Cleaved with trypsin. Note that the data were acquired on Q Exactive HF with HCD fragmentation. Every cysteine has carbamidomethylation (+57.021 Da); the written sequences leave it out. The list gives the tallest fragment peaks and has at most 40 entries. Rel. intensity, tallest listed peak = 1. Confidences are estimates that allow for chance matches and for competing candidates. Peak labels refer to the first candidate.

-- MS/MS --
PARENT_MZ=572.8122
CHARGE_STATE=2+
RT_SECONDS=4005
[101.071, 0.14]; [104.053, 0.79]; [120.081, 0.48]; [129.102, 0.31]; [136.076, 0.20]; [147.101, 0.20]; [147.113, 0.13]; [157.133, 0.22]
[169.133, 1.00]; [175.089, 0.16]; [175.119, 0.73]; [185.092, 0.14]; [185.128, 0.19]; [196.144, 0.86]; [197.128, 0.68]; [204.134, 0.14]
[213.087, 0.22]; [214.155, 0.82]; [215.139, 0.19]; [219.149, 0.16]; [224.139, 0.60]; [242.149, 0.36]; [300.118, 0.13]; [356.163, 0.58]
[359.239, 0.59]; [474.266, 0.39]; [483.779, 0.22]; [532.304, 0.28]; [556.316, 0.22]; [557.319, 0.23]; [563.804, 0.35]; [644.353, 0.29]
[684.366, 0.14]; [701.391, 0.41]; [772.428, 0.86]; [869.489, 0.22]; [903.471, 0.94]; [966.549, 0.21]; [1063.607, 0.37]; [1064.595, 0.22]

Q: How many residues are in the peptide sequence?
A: 10 residues in total.

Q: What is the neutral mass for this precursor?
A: The m/z less the proton mass (1.00728), all multiplied by 2, is 1143.610 Da.

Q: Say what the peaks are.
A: 175.119 = y1; 359.239 = y3; 474.266 = y4; 701.391 = y6; 772.428 = y7; 903.471 = y8; 242.149 = b2; 684.366 = y6-NH3; 224.139 = b2-H2O; 356.163 = b3-NH3; 101.071 = a1; 214.155 = a2; 563.804 = prec-H2O 2+; 157.133 = internal-AI-CO; 185.128 = internal-AI; 104.053 = M immonium

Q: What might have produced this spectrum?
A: QLMAQVDAIR (firm)

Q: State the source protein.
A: Cilia- and flagella-associated protein 53 (CFAP53, A8IRJ7), residues 363 to 372.